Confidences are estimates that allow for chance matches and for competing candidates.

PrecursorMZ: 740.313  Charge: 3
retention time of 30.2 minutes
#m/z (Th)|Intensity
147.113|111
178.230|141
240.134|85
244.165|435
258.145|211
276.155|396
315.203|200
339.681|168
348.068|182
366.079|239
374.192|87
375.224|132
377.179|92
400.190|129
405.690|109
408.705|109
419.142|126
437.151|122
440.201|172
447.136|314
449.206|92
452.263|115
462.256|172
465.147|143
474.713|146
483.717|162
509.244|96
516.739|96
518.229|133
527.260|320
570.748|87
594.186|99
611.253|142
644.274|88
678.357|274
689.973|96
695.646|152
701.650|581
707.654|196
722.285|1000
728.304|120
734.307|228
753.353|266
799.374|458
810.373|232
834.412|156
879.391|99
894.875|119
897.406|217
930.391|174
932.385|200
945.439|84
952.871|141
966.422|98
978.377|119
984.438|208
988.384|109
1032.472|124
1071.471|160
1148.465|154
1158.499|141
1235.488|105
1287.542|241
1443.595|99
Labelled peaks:
- 147.113: y1
- 244.165: y2
- 315.203: y3
- 339.681: y6(2+)
- 374.192: y7-H3PO4(2+)
- 377.179: b7(2+)
- 405.690: b8(2+)
- 440.201: b9-H2O(2+)
- 449.206: b9(2+)
- 452.263: y4
- 483.717: b10-H2O(2+)
- 509.244: b5-H2O
- 527.260: b5
- 570.748: b12-H2O(2+)
- 644.274: b13(2+)
- 678.357: y6
- 707.654: precursor-H3PO4(3+)
- 734.307: precursor-H2O(3+)
- 753.353: b7
- 810.373: b8
- 834.412: y8-H3PO4
- 879.391: b9-H2O
- 897.406: b9
- 932.385: y8
- 952.871: b18(2+)
- 966.422: b10-H2O
- 984.438: b10
- 988.384: b19(2+)
- 1071.471: b11
- 1148.465: y10
- 1158.499: b12
- 1235.488: y11
- 1287.542: b13
- 1443.595: b15-H3PO4
Call: ERGPSPEGSSSSESS(ph)PEHAPK [0.95]
Mods: phosphorylation on S15
Calculated monoisotopic mass: 2217.9175 Da
Matched intensity: 48%
Backbone bonds with an ion: 13 of 20
Protein: Serine/arginine repetitive matrix protein 2 (Srrm2, Q8BTI8)
Location: 1600-1620
Order not fixed by the main ion series: E1-S5, P6-E7, S14-S15, P16-E17

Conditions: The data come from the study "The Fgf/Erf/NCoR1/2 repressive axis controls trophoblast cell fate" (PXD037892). Species: Mus musculus. Recorded for this sample: strain: TSGFP trophoblast stem cell line; material: trophoblast stem cells; genotype: Tbl1x-3xFlag overexpression; treatment: PD0325901; dose: 3 µM; extract: anti-FLAG co-immunoprecipitation of nuclear extract, on-bead digest; method: Orbitrap Fusion Lumos. Digestion of the proteins employed trypsin. Spectra were acquired by HCD fragmentation.